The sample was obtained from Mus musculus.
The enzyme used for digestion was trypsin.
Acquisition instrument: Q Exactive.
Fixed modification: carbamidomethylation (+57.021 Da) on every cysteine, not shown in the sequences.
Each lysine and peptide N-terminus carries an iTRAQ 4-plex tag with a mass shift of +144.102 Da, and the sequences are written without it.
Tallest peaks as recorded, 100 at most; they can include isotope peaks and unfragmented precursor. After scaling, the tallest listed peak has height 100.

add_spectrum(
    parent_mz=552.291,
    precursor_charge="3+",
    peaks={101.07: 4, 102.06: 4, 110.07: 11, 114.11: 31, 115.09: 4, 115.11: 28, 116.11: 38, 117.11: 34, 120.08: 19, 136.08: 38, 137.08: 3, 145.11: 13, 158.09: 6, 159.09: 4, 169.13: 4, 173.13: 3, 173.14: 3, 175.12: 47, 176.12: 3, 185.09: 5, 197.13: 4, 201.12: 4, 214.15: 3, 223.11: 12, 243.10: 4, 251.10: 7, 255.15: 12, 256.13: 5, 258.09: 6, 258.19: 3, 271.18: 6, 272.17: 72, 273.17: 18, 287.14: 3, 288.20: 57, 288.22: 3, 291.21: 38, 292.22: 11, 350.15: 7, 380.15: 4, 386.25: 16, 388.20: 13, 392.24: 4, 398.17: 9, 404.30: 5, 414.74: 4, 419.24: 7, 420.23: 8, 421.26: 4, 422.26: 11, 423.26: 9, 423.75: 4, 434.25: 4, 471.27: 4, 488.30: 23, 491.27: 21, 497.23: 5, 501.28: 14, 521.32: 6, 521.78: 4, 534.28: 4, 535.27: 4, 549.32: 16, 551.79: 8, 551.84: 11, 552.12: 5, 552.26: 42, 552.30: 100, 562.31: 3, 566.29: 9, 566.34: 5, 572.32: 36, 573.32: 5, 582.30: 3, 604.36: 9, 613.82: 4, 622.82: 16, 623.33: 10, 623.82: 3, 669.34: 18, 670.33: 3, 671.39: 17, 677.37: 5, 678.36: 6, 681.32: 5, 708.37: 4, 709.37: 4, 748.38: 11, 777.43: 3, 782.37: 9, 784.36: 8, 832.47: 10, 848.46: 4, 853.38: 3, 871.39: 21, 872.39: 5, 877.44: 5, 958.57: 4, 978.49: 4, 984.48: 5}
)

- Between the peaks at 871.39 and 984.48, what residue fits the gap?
  A difference of 113.09 is observed; it matches leucine or isoleucine (L/I), residue mass 113.08.

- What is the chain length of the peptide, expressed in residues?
  Residues: 13.

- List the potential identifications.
    QDIAVISDSYFPR: firm, 99%

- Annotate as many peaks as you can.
  101.07 is Imm-Q, 114.11 is tag reporter, 115.11 is tag reporter, 116.11 is tag reporter, 117.11 is tag reporter, 120.08 is Imm-F, 136.08 is Imm-Y, 137.08 is Imm-Y isotope, 145.11 is tag ion, 158.09 is y1-17, 173.13 is IS-28 internal, 175.12 is y1, 176.12 is y1 isotope, 201.12 is IS internal, 223.11 is SY-28 internal, 251.10 is SY internal, 255.15 is y2-17, 272.17 is y2, 273.17 is b1, 388.20 is b2, 419.24 is y3, 501.28 is b3, 572.32 is b4, 573.32 is b4 isotope, 582.30 is y4, 669.34 is y5, 670.33 is y5 isotope, 671.39 is b5, 784.36 is y6, 853.38 is y7-18, 871.39 is y7, 872.39 is y7 isotope, 984.48 is y8